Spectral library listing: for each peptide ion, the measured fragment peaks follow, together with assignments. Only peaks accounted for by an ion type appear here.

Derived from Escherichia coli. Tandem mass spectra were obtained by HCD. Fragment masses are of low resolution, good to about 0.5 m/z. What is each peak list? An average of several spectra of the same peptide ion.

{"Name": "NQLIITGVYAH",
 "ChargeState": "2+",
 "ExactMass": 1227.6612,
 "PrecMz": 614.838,
 "peak_list": {"209.11": [13, "y2-H2O+"],"225.16": [7, "b2-H2O+"],"226.15": [38, "b2-NH3+"],"243.18": [100, "b2+"],"328.18": [8, "a3+"],"338.24": [9, "b3-H2O+"],"339.21": [29, "b3-NH3+"],"356.20": [73, "b3+"],"357.20": [13, "b3+ iso1"],"390.25": [29, "y3+"],"391.16": [8, "y3+ iso1"],"452.29": [7, "b4-NH3+"],"469.36": [15, "b4+"],"489.32": [6, "y4+"],"546.28": [23, "y5+"],"629.33": [6, "y6-H2O+"],"647.40": [47, "y6+"],"648.51": [10, "y6+ iso1"],"760.43": [64, "y7+"],"761.43": [18, "y7+ iso1"],"873.50": [40, "y8+"],"874.60": [15, "y8+ iso1"],"986.64": [35, "y9+"],"987.66": [11, "y9+ iso1"],"1045.66": [9, "a10+"]}}
Confidence in the match: 99%